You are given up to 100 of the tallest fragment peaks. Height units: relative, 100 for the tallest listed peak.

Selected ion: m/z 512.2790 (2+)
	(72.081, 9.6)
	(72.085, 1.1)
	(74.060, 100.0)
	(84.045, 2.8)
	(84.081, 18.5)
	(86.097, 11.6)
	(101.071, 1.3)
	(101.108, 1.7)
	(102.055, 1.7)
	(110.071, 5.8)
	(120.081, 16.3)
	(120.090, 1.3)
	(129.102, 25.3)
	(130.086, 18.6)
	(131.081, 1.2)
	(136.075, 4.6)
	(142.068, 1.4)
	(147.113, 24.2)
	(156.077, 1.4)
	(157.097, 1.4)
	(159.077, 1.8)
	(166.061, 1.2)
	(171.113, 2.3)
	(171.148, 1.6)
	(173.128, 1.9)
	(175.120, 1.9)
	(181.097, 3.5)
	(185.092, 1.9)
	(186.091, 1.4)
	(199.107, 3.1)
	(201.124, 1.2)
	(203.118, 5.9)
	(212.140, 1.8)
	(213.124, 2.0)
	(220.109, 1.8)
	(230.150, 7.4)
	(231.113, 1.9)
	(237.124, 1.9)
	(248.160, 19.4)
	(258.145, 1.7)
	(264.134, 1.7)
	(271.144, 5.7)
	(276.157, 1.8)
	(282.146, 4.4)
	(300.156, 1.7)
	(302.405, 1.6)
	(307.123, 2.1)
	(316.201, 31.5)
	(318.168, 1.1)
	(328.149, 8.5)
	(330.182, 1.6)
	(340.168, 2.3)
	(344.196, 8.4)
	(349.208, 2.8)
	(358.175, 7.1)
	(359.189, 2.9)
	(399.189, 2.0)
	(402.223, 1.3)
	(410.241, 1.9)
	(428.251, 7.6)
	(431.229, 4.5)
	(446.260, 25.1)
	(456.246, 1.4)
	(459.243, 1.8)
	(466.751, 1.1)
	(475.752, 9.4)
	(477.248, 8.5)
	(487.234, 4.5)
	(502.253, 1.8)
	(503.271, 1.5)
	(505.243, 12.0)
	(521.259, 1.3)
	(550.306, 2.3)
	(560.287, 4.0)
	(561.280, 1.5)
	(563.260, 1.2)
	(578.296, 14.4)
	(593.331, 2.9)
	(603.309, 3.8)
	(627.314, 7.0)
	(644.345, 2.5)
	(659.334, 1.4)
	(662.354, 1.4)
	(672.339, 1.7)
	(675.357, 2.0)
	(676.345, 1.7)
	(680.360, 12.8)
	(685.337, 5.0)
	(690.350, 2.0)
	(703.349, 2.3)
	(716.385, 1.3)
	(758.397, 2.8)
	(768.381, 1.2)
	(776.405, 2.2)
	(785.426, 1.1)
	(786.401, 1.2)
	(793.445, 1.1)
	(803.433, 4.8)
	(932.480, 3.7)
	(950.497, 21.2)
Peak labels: imm T = 74.060; y1-H2O = 129.102; y4 = 446.260; y1 = 147.113; y2 = 248.160; y1-NH3 = 130.086; imm K-NH3 = 84.081; b5 = 578.296; imm L/I = 86.097; imm V = 72.081; b3 = 328.149; y4-H2O = 428.251; y2-H2O = 230.150; imm H = 110.071; b5-H2O = 560.287; imm E-H2O = 84.045; y3 = 349.208; imm K = 101.108; imm E = 102.055; a3 = 300.156; precursor-H2O²⁺ = 503.271
Rank 1: [+42.0106]-EGVHLPTTK, 0.85; alternatively something else, 0.15
PTMs: acetylation on the N-terminus
Formula: C45H74N12O15
Precursor mass error: +3.7 ppm
Matched intensity: 52%
Protein match: Trinucleotide repeat-containing gene 18 protein (TNRC18, O15417)
Protein's organism: Homo sapiens
Precursor neutral mass: 1022.543 Da

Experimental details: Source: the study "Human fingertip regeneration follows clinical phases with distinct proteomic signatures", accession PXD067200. Organism(s): Homo sapiens. Sample conditions: material: wound fluid; clinical group: fingertip amputation wound; treatment: silicone finger cap. Enzymatic digestion was performed using trypsin. What were the spectra measured on? Q Exactive HF.